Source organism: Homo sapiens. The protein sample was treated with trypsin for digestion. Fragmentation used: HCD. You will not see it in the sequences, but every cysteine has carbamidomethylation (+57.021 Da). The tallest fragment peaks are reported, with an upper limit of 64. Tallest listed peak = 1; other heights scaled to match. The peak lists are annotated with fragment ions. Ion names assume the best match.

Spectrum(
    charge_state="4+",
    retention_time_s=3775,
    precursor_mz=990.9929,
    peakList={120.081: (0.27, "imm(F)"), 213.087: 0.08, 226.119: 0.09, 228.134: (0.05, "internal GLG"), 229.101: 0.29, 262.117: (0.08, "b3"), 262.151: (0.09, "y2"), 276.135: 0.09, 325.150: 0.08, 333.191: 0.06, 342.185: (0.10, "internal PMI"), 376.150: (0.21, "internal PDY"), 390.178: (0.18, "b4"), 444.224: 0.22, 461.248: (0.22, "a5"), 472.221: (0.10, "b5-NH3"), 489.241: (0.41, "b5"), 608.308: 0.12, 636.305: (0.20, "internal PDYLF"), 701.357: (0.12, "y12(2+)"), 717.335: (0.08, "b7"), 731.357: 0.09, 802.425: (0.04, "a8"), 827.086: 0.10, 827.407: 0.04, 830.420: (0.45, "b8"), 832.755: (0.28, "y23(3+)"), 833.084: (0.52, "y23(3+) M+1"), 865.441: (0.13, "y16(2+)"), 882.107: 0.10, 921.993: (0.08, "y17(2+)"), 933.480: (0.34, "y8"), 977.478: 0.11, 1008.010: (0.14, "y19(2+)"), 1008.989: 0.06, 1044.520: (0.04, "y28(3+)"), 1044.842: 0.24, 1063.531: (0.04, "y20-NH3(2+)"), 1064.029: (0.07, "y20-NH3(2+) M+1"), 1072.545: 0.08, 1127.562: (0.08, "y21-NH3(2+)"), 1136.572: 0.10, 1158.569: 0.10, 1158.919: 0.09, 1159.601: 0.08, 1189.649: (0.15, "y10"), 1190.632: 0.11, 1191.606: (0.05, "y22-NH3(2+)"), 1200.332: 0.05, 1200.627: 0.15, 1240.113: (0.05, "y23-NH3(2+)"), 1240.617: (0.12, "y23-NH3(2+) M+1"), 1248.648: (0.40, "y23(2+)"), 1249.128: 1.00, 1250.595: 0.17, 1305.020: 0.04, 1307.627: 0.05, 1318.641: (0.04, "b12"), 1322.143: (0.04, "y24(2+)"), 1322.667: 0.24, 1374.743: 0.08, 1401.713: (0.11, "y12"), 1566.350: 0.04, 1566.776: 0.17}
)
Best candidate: GGFQVPMIPDYLFPQQQGDLGLGTPDQKPFQGLESR (fairly confident)
PTMs: none; Precursor error: -2.3 ppm; Intensity explained: 55%; Protein: Early growth response protein 1 (EGR1, P18146); Species: Homo sapiens; Measured neutral mass: 3959.942 Da; Order not fixed by the main ion series: G1-F3, P6-M7, P9-L12, P14-Q17, G18-D19, G21-T24, P25-D26, Q27-K28, P29-E34, S35-R36